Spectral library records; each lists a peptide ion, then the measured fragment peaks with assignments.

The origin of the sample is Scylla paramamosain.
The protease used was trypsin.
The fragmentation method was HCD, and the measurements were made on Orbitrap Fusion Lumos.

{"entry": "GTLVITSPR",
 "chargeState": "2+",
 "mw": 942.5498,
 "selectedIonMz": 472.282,
 "data": [[102.055, 16], [112.087, 5, "R-NH3 immonium"], [115.087, 5], [129.102, 11], [140.082, 6], [141.102, 6], [143.118, 5], [158.092, 9, "y1-NH3"], [173.128, 9], [175.119, 53, "y1"], [183.113, 11], [185.165, 12, "internal LV-CO"], [187.108, 15], [195.113, 5], [197.165, 6], [201.123, 10], [211.108, 5], [212.139, 9], [213.123, 5], [213.160, 5, "internal LV"], [215.103, 7], [215.139, 5, "internal TL"], [226.155, 4], [228.134, 6], [230.150, 5], [242.186, 4], [243.134, 6], [254.150, 34, "b3-H2O"], [255.145, 100, "y2-NH3"], [268.140, 8], [269.125, 8], [272.161, 5, "b3"], [272.172, 27, "y2"], [286.151, 19], [303.178, 21], [316.114, 9], [325.223, 4], [326.135, 4], [342.177, 7, "y3-NH3"], [353.218, 8, "b4-H2O"], [359.204, 7, "y3"], [371.229, 7, "b4"], [383.192, 5], [385.220, 4], [402.246, 53], [428.261, 6], [429.198, 8], [460.251, 33, "y4"], [500.246, 6], [500.271, 4], [517.273, 65], [529.297, 4], [539.282, 10], [557.293, 18], [573.335, 64, "y5"], [616.341, 31], [642.382, 12], [652.366, 5], [670.377, 13], [672.403, 34], [727.373, 13], [745.383, 17], [785.487, 9, "y7"], [799.419, 6]]}
Certainty: secure, 99%